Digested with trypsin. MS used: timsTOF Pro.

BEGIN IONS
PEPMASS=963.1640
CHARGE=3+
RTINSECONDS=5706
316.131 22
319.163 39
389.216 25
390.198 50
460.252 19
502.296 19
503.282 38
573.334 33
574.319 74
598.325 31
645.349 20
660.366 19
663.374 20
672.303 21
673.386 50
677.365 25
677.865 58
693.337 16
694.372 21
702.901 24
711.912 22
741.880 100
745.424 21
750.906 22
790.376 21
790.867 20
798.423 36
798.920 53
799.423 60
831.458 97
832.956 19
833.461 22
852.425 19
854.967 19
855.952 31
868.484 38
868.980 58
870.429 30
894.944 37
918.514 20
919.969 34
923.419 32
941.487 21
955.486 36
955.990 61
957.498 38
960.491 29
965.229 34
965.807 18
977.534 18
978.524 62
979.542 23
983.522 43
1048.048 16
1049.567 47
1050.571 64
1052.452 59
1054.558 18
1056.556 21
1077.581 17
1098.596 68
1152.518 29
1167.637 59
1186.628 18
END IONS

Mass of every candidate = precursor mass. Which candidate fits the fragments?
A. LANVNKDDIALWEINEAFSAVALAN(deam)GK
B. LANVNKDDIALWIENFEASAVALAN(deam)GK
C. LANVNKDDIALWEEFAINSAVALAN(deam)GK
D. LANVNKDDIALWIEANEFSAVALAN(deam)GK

A; LANVNKDDIALWEINEAFSAVALAN(deam)GK. Matches among the b and y ions: 17 for A, 12 for B, 12 for C and 14 for D.

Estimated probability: 90%
Interpreted peaks:
mz,ion
319.163,y3+ +N(deam)GK
390.198,y4+ +A
503.282,y5+ +L
574.319,y6+ +A
673.386,y7+ +V
831.458,y9+ +SA
978.524,y10+ +F
1049.567,y11+ +A
870.429,b8+
983.522,b9+ +I
1054.558,b10+ +A
1167.637,b11+ +L
677.365,b12++ +W
741.880,b13++ +E
798.423,b14++ +I
919.969,b16++ +NE
955.486,b17++ +A
694.372,y14-H2O++
852.425,b8-H2O+
957.498,precursor-NH3+++
316.131,int(WE)
798.920,b14++ isotope
799.423,b14++ 2nd isotope
955.990,b17++ isotope